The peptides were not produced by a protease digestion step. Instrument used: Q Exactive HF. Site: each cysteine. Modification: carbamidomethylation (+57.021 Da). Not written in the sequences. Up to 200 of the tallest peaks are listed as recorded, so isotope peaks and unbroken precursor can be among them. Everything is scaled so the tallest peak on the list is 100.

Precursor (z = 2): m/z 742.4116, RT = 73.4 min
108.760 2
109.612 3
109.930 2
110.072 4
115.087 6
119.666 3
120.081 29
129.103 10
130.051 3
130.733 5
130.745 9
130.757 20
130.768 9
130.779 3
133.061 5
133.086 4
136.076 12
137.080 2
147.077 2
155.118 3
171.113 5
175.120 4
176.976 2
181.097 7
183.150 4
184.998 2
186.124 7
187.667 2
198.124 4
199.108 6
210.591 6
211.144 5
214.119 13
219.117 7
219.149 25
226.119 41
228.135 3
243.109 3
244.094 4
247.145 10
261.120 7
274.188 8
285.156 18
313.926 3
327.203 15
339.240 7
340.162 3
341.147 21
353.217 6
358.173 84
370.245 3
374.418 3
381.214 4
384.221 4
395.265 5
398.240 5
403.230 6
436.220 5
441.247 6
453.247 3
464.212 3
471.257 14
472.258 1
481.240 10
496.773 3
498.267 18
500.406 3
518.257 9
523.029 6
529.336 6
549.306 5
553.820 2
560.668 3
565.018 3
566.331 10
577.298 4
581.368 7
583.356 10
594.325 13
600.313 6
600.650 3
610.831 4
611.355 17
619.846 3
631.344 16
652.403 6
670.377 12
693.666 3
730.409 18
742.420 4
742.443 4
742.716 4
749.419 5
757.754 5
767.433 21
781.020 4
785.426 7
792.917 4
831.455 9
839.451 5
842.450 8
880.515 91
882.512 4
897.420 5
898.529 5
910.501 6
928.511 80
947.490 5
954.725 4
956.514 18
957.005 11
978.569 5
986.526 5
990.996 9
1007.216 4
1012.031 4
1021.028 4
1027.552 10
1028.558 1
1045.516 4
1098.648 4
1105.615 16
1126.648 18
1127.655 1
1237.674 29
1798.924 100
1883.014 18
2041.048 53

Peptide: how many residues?
Residues: 13.

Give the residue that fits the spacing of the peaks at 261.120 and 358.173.
A difference of 97.053 is observed; it matches proline (P), residue mass 97.053.

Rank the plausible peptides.
FVPLKELADLPQN
Certainty: 99%

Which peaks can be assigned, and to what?
120.081 (immonium F); 133.061 (y1); 219.149 (a2); 243.109 (y2-18); 244.094 (y2-17); 247.145 (b2); 261.120 (y2); 339.240 (int PLK); 340.162 (y3-18); 341.147 (y3-17); 358.173 (y3); 453.247 (y4-18); 471.257 (y4); 472.258 (y4 M+1); 581.368 (int PLKEL); 610.831 (y11-17^2); 652.403 (int PLKELA); 1027.552 (y9); 1028.558 (y9 M+1); 1126.648 (b10); 1127.655 (b10 M+1); 1237.674 (y11)